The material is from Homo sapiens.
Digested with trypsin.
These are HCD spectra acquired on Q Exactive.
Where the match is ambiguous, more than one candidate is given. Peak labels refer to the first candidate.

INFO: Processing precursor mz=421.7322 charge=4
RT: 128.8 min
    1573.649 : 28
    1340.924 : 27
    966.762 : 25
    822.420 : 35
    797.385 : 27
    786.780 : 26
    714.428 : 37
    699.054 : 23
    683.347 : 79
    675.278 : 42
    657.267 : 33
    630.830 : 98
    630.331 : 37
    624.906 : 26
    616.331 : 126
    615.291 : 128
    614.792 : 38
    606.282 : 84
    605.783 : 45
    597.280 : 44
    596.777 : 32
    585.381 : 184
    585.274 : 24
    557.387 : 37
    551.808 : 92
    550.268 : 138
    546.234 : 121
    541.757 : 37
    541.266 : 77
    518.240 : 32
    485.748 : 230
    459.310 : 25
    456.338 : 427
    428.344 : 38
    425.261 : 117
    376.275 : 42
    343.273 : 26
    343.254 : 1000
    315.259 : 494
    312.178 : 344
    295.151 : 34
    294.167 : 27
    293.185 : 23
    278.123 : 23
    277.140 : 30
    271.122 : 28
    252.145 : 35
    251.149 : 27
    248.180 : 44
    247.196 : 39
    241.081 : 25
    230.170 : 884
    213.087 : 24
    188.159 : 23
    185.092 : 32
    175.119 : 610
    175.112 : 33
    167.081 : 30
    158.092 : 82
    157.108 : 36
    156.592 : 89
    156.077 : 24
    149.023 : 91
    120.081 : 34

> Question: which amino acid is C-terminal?
Arginine, written R.

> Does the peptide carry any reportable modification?
Yes. To be listed: a TMT 6/10/11-plex tag on the N-terminus.

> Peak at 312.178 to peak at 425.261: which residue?
A residue mass of 113.084, that of leucine or isoleucine (L/I), matches the observed gap of 113.083.

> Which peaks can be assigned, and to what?
175.12 y1, 312.18 y2, 156.59 y2++, 425.26 y3, 683.35 y5, 485.75 y7++, 550.27 y8++, 614.79 y9++, 343.25 b1, 456.34 b2, 585.38 b3, 714.43 b4, 630.33 b8++, 157.11 y1-H2O, 158.09 y1-NH3, 294.17 y2-H2O, 295.15 y2-NH3, 822.42 y6-NH3, 541.27 y8-H2O++, 541.76 y8-NH3++, 605.78 y9-H2O++, 606.28 y9-NH3++, 315.26 a1, 428.34 a2, 557.39 a3, 251.15 int. IH, 546.23 int. EEMR, 230.17 whole tag

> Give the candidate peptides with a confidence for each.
{"(tmt)-ILEEMREEIHR": "near certain"}

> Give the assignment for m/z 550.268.
Assignment for m/z 550.268: y8++, i.e. the last 8 residues (EMREEIHR), charge 2+.